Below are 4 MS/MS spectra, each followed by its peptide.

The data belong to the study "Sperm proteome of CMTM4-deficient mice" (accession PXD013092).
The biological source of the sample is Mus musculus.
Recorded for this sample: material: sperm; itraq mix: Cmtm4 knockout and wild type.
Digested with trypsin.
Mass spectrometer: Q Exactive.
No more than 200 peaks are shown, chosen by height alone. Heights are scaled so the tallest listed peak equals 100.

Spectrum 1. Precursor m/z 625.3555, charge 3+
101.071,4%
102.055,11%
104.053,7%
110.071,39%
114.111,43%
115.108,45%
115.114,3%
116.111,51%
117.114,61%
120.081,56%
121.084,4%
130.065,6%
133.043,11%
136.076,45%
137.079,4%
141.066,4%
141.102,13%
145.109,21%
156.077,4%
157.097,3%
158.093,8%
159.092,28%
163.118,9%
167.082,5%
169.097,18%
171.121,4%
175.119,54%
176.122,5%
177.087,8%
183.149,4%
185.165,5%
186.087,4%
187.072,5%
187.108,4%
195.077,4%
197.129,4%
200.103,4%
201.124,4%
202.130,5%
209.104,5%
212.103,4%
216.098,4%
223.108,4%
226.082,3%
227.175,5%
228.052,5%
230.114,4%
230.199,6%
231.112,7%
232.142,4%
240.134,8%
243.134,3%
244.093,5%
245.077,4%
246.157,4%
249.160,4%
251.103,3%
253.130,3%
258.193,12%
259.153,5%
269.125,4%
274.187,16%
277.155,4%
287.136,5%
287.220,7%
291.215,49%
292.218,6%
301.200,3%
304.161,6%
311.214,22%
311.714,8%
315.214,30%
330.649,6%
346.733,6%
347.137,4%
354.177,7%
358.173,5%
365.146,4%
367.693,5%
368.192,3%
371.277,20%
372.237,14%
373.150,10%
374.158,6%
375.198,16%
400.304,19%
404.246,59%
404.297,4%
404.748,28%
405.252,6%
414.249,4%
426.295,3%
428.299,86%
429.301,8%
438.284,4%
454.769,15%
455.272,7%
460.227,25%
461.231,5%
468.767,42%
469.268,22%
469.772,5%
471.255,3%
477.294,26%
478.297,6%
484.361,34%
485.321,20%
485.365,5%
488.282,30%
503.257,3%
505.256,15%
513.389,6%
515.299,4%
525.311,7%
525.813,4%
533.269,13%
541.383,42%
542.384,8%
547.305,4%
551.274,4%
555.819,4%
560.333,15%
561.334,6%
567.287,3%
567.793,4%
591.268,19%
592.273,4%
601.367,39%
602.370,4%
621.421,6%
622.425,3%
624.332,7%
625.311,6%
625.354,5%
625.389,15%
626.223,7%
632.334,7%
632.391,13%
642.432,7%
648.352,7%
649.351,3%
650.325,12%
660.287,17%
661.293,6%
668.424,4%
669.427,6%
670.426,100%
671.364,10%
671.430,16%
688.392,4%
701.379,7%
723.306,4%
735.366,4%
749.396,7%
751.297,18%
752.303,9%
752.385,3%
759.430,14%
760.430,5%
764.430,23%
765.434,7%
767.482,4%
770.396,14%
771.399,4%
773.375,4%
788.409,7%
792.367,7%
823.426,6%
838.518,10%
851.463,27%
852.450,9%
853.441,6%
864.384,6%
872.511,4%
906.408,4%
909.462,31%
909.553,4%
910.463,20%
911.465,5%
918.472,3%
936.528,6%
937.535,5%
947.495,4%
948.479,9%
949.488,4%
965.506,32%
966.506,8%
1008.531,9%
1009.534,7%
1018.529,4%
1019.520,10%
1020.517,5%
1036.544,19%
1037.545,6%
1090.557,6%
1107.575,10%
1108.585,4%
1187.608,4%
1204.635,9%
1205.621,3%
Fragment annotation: 175.12 [y1 +R]; 304.16 [y2 +E]; 375.20 [y3 +A]; 488.28 [y4 +L]; 601.37 [y5 +L]; 764.43 [y6 +Y]; 851.46 [y7 +S]; 965.51 [y8 +N]; 1036.54 [y9 +A]; 1107.58 [y10 +A]; 1204.64 [y11 +P]; 202.13 [b1 +(+144.10)-G]; 315.21 [b2 +L]; 428.30 [b3 +L]; 541.38 [b4 +I]; 670.43 [b5 +E]; 767.48 [b6 +P]; 838.52 [b7 +A]; 909.55 [b8 +A]; 158.09 [y1-NH3]; 287.14 [y2-NH3]; 358.17 [y3-NH3]; 471.26 [y4-NH3]; 947.50 [y8-H2O]; 948.48 [y8-NH3]; 1018.53 [y9-H2O]; 1019.52 [y9-NH3]; 1090.56 [y10-NH3]; 1187.61 [y11-NH3]; 287.22 [a2]; 400.30 [a3]; 513.39 [a4]; 642.43 [a5]; 625.35 [p+++]; 937.54 [p++]; 240.13 [PAA internal]; 347.14 [NSY-H2O internal]; 354.18 [PAAN internal]; 365.15 [NSY internal]; 102.06 [Imm-E]; 136.08 [Imm-Y]; 145.11 [tag ion]; 114.11 [reporter ion]; 115.11 [reporter ion]; 115.11 [reporter ion]; 116.11 [reporter ion]; 117.11 [reporter ion]; 137.08 [Imm-Y isotope]; 176.12 [y1 isotope]; 429.30 [b3 isotope]; 542.38 [b4 isotope]; 602.37 [y5 isotope]; 671.43 [b5 isotope]; 765.43 [y6 isotope]; 949.49 [y8-NH3 isotope]; 966.51 [y8 isotope]; 1020.52 [y9-NH3 isotope]; 1037.55 [y9 isotope]; 1108.59 [y10 isotope]
Rank 1: (+144.10)-GLLIEPAANSYLLAER [99%]

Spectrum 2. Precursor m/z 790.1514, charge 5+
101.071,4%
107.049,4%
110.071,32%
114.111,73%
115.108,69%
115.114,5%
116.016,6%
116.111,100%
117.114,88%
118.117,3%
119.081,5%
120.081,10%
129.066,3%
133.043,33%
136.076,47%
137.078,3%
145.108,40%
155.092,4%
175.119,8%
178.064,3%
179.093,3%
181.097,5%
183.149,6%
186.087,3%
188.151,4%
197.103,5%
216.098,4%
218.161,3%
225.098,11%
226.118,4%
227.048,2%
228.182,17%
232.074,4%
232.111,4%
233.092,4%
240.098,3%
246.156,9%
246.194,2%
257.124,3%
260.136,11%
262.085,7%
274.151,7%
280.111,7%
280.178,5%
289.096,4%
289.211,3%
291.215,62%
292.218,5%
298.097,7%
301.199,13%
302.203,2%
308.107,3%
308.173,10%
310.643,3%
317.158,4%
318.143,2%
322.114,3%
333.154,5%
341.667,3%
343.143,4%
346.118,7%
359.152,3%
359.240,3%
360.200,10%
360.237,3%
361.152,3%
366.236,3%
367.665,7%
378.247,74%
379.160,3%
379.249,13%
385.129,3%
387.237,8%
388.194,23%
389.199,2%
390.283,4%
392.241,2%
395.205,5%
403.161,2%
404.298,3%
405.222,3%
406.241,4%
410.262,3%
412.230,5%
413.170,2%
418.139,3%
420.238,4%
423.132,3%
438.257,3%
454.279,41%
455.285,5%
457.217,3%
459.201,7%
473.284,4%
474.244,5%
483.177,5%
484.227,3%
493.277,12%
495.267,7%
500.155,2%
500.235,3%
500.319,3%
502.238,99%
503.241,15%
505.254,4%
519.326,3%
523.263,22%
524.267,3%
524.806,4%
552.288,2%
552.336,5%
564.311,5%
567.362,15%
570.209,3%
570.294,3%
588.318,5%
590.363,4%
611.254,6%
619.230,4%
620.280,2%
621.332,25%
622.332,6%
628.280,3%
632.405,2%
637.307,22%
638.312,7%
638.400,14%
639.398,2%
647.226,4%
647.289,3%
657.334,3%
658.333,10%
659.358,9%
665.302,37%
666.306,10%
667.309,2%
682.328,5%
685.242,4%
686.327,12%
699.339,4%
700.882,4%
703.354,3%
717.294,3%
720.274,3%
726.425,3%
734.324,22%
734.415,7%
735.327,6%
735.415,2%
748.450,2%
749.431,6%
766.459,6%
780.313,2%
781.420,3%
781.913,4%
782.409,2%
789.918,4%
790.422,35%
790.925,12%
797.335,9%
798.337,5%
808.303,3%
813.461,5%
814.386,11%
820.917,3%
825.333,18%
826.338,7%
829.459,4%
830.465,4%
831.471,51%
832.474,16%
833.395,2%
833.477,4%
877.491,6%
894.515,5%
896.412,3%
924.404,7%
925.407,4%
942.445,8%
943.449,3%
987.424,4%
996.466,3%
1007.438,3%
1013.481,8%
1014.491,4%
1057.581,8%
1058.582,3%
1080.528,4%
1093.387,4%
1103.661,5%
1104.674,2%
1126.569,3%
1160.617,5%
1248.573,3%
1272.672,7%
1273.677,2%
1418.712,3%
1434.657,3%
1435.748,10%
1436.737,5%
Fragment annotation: 291.22 [y1 +K(+144.10)]; 378.25 [y2 +S]; 493.28 [y3 +D]; 564.31 [y4 +A]; 621.33 [y5 +G]; 734.42 [y6 +I]; 831.47 [y7 +P]; 1103.66 [y8 +K(+144.10)]; 552.34 [y8++]; 700.88 [y10++ +C(+57.02)H]; 260.14 [b1 +(+144.10)-D]; 317.16 [b2 +G]; 388.19 [b3 +A]; 502.24 [b4 +N]; 665.30 [b5 +Y]; 825.33 [b6 +C(+57.02)]; 924.40 [b7 +V]; 360.24 [y2-H2O]; 813.46 [y7-H2O]; 820.92 [y12-NH3++]; 484.23 [b4-H2O]; 647.29 [b5-H2O]; 808.30 [b6-NH3]; 1007.44 [b8-H2O]; 360.20 [a3]; 474.24 [a4]; 637.31 [a5]; 797.34 [a6]; 896.41 [a7]; 129.07 [GA internal]; 186.09 [AN internal]; 197.10 [SH-CO internal]; 225.10 [SH internal]; 232.07 [C(+57.02)A internal]; 262.09 [TC(+57.02) internal]; 280.11 [C(+57.02)F-CO internal]; 289.10 [C(+57.02)Q internal]; 298.10 [HC(+57.02) internal]; 308.11 [C(+57.02)F internal]; 343.14 [C(+57.02)VT-H2O internal]; 346.12 [C(+57.02)AN internal]; 361.15 [C(+57.02)VT internal]; 385.13 [SHC(+57.02) internal]; 410.26 [HK(+144.10) internal]; 418.14 [C(+57.02)QE internal]; 423.13 [C(+57.02)FD internal]; 459.20 [C(+57.02)ANI internal]; 483.18 [HC(+57.02)AN internal]; 500.16 [DSHC(+57.02) internal]; 570.29 [C(+57.02)HK(+144.10) internal]; 699.34 [EC(+57.02)HK(+144.10) internal]; 101.07 [Imm-Q]; 110.07 [Imm-H]; 120.08 [Imm-F]; 133.04 [Imm-C(cam)]; 136.08 [Imm-Y]; 145.11 [tag ion]; 114.11 [reporter ion]; 115.11 [reporter ion]; 115.11 [reporter ion]; 116.11 [reporter ion]; 117.11 [reporter ion]; 118.12 [reporter ion isotope]; 137.08 [Imm-Y isotope]; 292.22 [y1 isotope]; 379.25 [y2 isotope]; 389.20 [b3 isotope]; 503.24 [b4 isotope]; 622.33 [y5 isotope]; 638.31 [a5 isotope]; 666.31 [b5 isotope]; 667.31 [b5 2nd isotope]; 735.42 [y6 isotope]; 798.34 [a6 isotope]; 826.34 [b6 isotope]; 832.47 [y7 isotope]; 833.48 [y7 2nd isotope]; 925.41 [b7 isotope]; 1104.67 [y8 isotope]
Rank 1: (+144.10)-DGANYC(+57.02)VTC(+57.02)FDSHC(+57.02)ANIC(+57.02)QEC(+57.02)HK(+144.10)PIGADSK(+144.10) [99%]

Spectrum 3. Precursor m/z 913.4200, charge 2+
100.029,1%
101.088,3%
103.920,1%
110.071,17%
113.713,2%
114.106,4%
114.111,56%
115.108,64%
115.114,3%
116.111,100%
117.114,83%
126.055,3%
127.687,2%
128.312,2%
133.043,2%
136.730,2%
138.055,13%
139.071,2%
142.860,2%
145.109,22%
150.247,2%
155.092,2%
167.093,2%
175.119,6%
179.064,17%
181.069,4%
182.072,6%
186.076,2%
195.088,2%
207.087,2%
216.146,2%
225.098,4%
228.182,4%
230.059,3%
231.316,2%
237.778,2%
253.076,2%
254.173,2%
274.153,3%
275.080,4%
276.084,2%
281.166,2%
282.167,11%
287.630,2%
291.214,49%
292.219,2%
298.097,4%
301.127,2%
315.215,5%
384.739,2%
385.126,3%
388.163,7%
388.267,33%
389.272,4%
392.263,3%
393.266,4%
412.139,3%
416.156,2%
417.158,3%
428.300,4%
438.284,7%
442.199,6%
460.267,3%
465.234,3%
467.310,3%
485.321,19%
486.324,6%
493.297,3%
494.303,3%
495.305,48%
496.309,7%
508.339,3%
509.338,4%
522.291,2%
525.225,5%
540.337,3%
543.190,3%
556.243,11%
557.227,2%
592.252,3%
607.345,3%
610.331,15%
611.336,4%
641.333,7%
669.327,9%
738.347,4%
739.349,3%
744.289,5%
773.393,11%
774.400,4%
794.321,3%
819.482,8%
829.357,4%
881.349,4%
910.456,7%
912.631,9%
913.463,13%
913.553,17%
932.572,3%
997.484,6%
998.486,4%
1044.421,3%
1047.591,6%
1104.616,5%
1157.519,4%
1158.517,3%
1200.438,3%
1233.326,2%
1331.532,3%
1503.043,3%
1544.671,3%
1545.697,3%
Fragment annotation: 291.21 [y1 +K(+144.10)]; 438.28 [y2 +F]; 495.31 [y3 +G]; 610.33 [y4 +D]; 773.39 [y5 +Y]; 910.46 [y6 +H]; 997.48 [y7 +S]; 1157.52 [y8 +C(+57.02)]; 1544.67 [y11 +C(+57.02)NL]; 282.17 [b1 +(+144.10)-H]; 442.20 [b2 +C(+57.02)]; 556.24 [b3 +N]; 669.33 [b4 +L]; 829.36 [b5 +C(+57.02)]; 1331.53 [b9]; 254.17 [a1]; 641.33 [a4]; 385.13 [C(+57.02)SH internal]; 388.16 [C(+57.02)NL internal]; 416.16 [HYD internal]; 110.07 [Imm-H]; 133.04 [Imm-C(cam)]; 145.11 [tag ion]; 114.11 [reporter ion]; 114.11 [reporter ion]; 115.11 [reporter ion]; 115.11 [reporter ion]; 116.11 [reporter ion]; 117.11 [reporter ion]; 292.22 [y1 isotope]; 496.31 [y3 isotope]; 611.34 [y4 isotope]; 774.40 [y5 isotope]; 998.49 [y7 isotope]; 1158.52 [y8 isotope]
Rank 1: (+144.10)-HC(+57.02)NLC(+57.02)SHYDGFK(+144.10) [99%]

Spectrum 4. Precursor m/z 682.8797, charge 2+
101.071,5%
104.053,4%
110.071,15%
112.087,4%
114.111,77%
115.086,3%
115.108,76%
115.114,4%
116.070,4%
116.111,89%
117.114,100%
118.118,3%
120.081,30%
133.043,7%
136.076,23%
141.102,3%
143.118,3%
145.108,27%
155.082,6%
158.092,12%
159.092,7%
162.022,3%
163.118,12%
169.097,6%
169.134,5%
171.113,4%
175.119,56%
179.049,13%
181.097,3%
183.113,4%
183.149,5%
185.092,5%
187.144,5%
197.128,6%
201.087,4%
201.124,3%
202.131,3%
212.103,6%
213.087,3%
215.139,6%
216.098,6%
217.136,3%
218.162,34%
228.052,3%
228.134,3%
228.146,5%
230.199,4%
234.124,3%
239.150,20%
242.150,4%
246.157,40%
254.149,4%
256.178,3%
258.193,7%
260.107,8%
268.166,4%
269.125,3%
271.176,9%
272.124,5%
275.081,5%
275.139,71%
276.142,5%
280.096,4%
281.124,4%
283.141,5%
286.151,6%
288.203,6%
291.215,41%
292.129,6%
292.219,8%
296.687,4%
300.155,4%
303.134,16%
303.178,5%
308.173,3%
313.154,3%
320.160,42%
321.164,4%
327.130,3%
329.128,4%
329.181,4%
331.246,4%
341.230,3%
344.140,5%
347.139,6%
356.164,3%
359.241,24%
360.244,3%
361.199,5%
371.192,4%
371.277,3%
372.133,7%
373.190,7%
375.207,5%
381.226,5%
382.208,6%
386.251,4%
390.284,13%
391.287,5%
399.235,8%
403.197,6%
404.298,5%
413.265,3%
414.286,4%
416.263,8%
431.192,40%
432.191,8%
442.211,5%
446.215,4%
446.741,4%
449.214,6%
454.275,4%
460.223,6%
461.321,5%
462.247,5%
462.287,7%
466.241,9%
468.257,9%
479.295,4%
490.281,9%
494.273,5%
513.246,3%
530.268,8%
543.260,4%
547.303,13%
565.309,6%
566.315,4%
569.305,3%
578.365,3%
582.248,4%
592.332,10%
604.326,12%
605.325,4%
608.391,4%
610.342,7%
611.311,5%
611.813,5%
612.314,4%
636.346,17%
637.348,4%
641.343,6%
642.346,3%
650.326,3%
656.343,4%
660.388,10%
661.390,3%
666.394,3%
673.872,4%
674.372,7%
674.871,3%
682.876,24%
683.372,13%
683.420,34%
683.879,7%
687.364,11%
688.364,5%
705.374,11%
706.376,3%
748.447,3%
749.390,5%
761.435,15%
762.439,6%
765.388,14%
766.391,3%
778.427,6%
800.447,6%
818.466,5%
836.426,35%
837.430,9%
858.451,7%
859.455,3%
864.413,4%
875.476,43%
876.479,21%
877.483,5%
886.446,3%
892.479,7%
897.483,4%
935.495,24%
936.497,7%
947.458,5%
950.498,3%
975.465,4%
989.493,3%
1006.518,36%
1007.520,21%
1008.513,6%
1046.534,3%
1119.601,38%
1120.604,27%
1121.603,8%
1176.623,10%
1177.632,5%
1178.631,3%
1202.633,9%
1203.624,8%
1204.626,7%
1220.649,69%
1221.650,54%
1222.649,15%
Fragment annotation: 175.12 [y1 +R]; 288.20 [y2 +L]; 416.26 [y3 +Q]; 547.30 [y4 +M]; 660.39 [y5 +I]; 761.44 [y6 +T]; 875.48 [y7 +N]; 1006.52 [y8 +M]; 1119.60 [y9 +L]; 246.16 [b1 +(+144.10)-T]; 359.24 [b2 +L]; 490.28 [b3 +M]; 604.33 [b4 +N]; 705.37 [b5 +T]; 158.09 [y1-NH3]; 271.18 [y2-NH3]; 399.24 [y3-NH3]; 858.45 [y7-NH3]; 989.49 [y8-NH3]; 341.23 [b2-H2O]; 687.36 [b5-H2O]; 800.45 [b6-H2O]; 218.16 [a1]; 331.25 [a2]; 462.29 [a3]; 673.87 [p-H2O++]; 674.37 [p-NH3++]; 682.88 [p++]; 329.13 [MNT-H2O internal]; 329.18 [NTI internal]; 347.14 [MNT internal]; 373.19 [IMQ internal]; 460.22 [LMNT internal]; 101.07 [Imm-Q]; 104.05 [Imm-M]; 112.09 [Imm-R-NH3]; 145.11 [tag ion]; 114.11 [reporter ion]; 115.11 [reporter ion]; 115.11 [reporter ion]; 116.11 [reporter ion]; 117.11 [reporter ion]; 118.12 [reporter ion isotope]; 360.24 [b2 isotope]; 605.33 [b4 isotope]; 661.39 [y5 isotope]; 674.87 [p-NH3++ isotope]; 683.37 [p++ isotope]; 683.88 [p++ 2nd isotope]; 688.36 [b5-H2O isotope]; 706.38 [b5 isotope]; 762.44 [y6 isotope]; 859.46 [y7-NH3 isotope]; 876.48 [y7 isotope]; 877.48 [y7 2nd isotope]; 1007.52 [y8 isotope]; 1120.60 [y9 isotope]; 1121.60 [y9 2nd isotope]
Rank 1: (+144.10)-TLMNTIMQLR [99%]